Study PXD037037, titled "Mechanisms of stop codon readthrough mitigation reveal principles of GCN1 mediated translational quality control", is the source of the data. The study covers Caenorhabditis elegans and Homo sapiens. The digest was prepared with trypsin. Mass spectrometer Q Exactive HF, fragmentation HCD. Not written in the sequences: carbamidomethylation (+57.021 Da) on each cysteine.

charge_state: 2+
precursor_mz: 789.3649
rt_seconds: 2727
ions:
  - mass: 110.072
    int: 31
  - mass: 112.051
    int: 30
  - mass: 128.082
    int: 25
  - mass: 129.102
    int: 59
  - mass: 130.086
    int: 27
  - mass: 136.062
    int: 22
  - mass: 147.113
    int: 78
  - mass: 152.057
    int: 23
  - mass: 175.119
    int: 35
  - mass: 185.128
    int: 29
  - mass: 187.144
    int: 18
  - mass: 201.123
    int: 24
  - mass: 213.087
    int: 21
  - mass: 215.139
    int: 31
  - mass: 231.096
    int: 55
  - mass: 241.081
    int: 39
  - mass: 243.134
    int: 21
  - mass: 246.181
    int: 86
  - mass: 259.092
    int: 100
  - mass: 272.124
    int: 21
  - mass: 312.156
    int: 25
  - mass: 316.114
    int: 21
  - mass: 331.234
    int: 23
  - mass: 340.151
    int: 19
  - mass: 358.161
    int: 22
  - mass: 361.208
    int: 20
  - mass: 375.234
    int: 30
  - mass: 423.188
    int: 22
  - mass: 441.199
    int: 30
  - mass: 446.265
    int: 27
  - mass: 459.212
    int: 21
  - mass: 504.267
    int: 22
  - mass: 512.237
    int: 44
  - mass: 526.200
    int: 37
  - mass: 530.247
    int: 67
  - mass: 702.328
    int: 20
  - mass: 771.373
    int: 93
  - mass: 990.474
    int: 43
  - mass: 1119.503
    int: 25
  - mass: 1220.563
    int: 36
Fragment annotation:
147.113: y(1)
246.181: y(2)
504.267: y(4)
990.474: y(9)
1220.563: y(11)
259.092: b(2)
358.161: b(3)
459.212: b(4)
129.102: y(1)-H2O
130.086: y(1)-NH3
241.081: b(2)-H2O
340.151: b(3)-H2O
441.199: b(4)-H2O
231.096: a(2)
201.123: internal VT
ID: EEVTESNGEVEEVK [99%]
Modified residues: none
Precursor error: +3.1 ppm
Share of listed intensity explained: 47%
Cleavages seen: 7 of 13
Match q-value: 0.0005
Species: Caenorhabditis elegans
Measured neutral mass: 1576.715 Da
Residues the ladder does not order: S6-V10